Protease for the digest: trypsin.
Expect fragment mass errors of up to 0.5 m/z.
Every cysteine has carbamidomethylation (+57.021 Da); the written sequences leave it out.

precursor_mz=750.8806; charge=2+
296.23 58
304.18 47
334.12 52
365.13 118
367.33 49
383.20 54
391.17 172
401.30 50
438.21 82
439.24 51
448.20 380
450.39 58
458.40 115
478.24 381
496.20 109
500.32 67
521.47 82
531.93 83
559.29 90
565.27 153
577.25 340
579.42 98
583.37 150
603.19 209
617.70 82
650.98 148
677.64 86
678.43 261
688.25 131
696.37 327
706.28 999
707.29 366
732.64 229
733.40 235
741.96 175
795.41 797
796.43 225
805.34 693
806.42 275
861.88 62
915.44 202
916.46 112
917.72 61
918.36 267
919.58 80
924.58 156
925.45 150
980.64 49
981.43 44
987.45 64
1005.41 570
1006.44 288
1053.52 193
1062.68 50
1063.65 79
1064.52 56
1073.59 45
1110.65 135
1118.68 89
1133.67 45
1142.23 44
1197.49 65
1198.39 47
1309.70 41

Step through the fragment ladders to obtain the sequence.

The uncharged mass of the precursor at m/z 750.8806 (2+) is 1499.747 Da.

For the y series, read from the C-terminus and start from water plus a proton (19.018):
y2 304.18: +285.16 = a gap, perhaps E + R, or V + W
y3 391.17: +86.99 = S
y4 448.20: +57.03 = G
y5 577.25: +129.05 = E
y6 706.28: +129.03 = E
y7 805.34: +99.06 = V
y8 918.36: +113.02 = L/I
y9 1005.41: +87.05 = S
y10 1118.68: +113.27 = L/I
Spacing between the final y ion and MH+: 382.07 = a gap, not read here

b series, reading in from the N-terminus, initial value a proton (1.007):
b? 296.23: +295.22 = a gap, not read here
b? 383.20: +86.97 = S
b? 496.20: +113.00 = L/I
b? 583.37: +87.17 = S
b? 696.37: +113.00 = L/I
b? 795.41: +99.04 = V
b? 924.58: +129.17 = E
b? 1053.52: +128.94 = E
b? 1110.65: +57.13 = G
b? 1197.49: +86.84 = S
The last b ion falls 285.25 short of MH+ minus water, which corresponds to a gap, perhaps E + R, or V + W

Sequence with mass gaps: <gap 295.22>SLSLVEEGS<gap 285.16>. I and L are not distinguished.

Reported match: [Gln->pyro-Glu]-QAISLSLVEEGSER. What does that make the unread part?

[Gln->pyro-Glu]-QAI weighs 295.153, for the gap of 295.22.
ER weighs 285.144, for the gap of 285.16.
The whole peptide comes to 1499.747 Da, against 1499.747 measured.

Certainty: confident, 99%
Fragment ions: 706.28: y6, 795.41: b8, 805.34: y7, 1005.41: y9, 478.24: b5-H2O, 448.20: y4, 707.29: y6 isotope, 577.25: y5, 696.37: b7, 1006.44: y9 isotope, 806.42: y7 isotope, 918.36: y8, 678.43: b7-H2O, 796.43: b8 isotope, 603.19: y11²⁺, 1053.52: b10, 741.96: p-H2O²⁺, 391.17: y3, 924.58: b9, 565.27: b6-H2O, 583.37: b6, 650.98: y12-H2O²⁺, 1110.65: b11, 688.25: y6-H2O, 365.13: b4-H2O, 496.20: b5, 1118.68: y10, 1197.49: b12, 987.45: y9-H2O, 296.23: b3, 383.20: b4, 1198.39: b12 isotope, 304.18: y2, 1309.70: b13-NH3